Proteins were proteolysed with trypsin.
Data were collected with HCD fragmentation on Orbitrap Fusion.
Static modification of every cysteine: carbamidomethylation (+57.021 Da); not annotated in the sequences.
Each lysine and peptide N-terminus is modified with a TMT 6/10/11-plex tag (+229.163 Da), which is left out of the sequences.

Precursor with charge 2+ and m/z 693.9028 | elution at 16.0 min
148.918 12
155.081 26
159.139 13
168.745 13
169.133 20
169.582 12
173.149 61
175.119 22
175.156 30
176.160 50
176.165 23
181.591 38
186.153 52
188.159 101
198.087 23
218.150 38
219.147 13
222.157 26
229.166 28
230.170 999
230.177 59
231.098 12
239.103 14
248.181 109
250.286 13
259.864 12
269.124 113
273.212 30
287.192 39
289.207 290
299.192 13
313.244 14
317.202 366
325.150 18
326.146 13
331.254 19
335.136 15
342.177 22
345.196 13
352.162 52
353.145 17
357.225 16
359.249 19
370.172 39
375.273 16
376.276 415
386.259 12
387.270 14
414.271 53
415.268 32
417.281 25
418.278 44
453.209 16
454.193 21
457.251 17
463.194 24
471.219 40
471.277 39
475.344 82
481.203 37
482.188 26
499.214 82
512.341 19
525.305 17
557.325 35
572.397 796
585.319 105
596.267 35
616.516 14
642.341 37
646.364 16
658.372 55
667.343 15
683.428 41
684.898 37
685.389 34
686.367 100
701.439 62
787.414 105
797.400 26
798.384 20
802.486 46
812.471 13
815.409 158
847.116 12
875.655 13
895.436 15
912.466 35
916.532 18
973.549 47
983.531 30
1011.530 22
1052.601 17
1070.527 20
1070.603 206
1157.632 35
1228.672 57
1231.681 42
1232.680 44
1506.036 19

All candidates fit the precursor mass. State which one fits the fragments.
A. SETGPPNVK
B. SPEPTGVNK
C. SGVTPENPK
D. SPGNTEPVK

D

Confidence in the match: 99%
Peaks accounted for: [(376.28, "y1"), (475.34, "y2"), (572.40, "y3"), (701.44, "y4"), (802.49, "y5"), (916.53, "y6"), (973.55, "y7"), (1070.60, "y8"), (317.20, "b1"), (471.28, "b3"), (585.32, "b4"), (686.37, "b5"), (815.41, "b6"), (912.47, "b7"), (1011.53, "b8"), (359.25, "y1-NH3"), (683.43, "y4-H2O"), (1052.60, "y8-H2O"), (797.40, "b6-H2O"), (798.38, "b6-NH3"), (895.44, "b7-NH3"), (289.21, "a1"), (386.26, "a2"), (557.33, "a4"), (658.37, "a5"), (787.41, "a6"), (983.53, "a8"), (684.90, "precursor-H2O++"), (685.39, "precursor-NH3++"), (155.08, "PG internal"), (231.10, "TE internal"), (269.12, "PGN internal"), (370.17, "PGNT internal"), (499.21, "PGNTE internal"), (596.27, "PGNTEP internal"), (230.17, "whole tag")]